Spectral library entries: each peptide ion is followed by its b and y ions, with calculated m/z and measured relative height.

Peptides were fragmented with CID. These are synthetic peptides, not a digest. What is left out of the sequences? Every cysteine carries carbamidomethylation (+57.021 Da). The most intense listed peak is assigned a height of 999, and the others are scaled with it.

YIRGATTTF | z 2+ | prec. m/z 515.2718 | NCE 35
864.457:999 (b8)|432.732:785 (b8++)
763.410:654 (b7)|267.134:416 (y2)
166.086:404 (y1)|433.256:309 (b3)
753.389:297 (y7)|662.362:274 (b6)
368.182:190 (y3)|561.314:166 (b5)
469.229:107 (y4)|277.155:95 (b2)
382.208:83 (b7++)|597.288:71 (y6)
331.685:36 (b6++)|866.473:24 (y8)

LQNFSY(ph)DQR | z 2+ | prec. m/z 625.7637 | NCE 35
1009.378:999 (y7)|748.266:500 (y5)
895.335:330 (y6)|303.178:290 (y2)
242.150:280 (b2)|948.350:270 (b7)
503.261:140 (b4)|661.234:120 (y4)
356.193:110 (b3)|569.222:110 (y8++)
418.204:80 (y3)|505.192:70 (y7++)
590.293:60 (b5)|833.323:30 (b6)
1076.408:30 (b8)|448.171:20 (y6++)
331.121:10 (y4++)

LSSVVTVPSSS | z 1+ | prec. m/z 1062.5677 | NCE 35
686.408:999 (b7)|587.340:152 (b6)
377.167:109 (y4)|486.292:109 (b5)
957.525:109 (b10)|577.283:65 (y6)
476.235:43 (y5)|676.351:43 (y7)

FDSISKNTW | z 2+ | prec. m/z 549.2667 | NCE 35
635.315:999 (y5)|835.431:879 (y7)
893.436:799 (b8)|263.103:549 (b2)
205.097:410 (y1)|748.399:280 (y6)
463.219:260 (b4)|350.135:230 (b3)
306.145:180 (y2)|418.219:160 (y7++)
792.389:150 (b7)|447.222:110 (b8++)
678.346:90 (b6)|950.458:70 (y8)
420.188:60 (y3)|475.733:60 (y8++)
374.703:20 (y6++)|318.161:10 (y5++)

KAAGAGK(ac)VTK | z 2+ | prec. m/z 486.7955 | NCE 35
844.489:999 (y9)|773.452:799 (y8)
702.414:330 (y7)|725.430:210 (b8)
422.748:180 (y9++)|574.356:160 (y5)
826.478:150 (b9)|645.393:120 (y6)
248.160:90 (y2)|413.743:90 (b9++)
626.362:90 (b7)|200.139:80 (b2)
399.235:80 (b5)|456.257:80 (b6)
271.176:70 (b3)|517.334:60 (y4)
313.685:50 (b7++)|347.229:50 (y3)
147.113:40 (y1)|328.198:30 (b4)
351.711:30 (y7++)|387.229:30 (y8++)
323.200:10 (y6++)

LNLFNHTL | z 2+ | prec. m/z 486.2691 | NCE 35
744.404:999 (y6)|228.134:879 (b2)
631.320:839 (y5)|341.218:420 (b3)
420.722:290 (b7++)|858.447:140 (y7)
372.706:130 (y6++)|840.436:90 (b7)
429.727:80 (y7++)|370.208:70 (y3)
233.150:50 (y2)|739.389:40 (b6)
602.330:30 (b5)

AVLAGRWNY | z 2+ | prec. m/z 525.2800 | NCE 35
440.227:999 (y7++)|695.326:440 (y5)
766.363:350 (y6)|879.447:270 (y7)
284.197:200 (b3)|355.234:160 (b4)
868.479:110 (b8)|434.743:100 (b8++)
171.113:90 (b2)|754.436:60 (b7)
182.081:50 (y1)|568.357:50 (b6)
482.203:40 (y3)|284.682:30 (b6++)
296.124:30 (y2)|638.305:30 (y4)
412.255:20 (b5)|489.761:20 (y8++)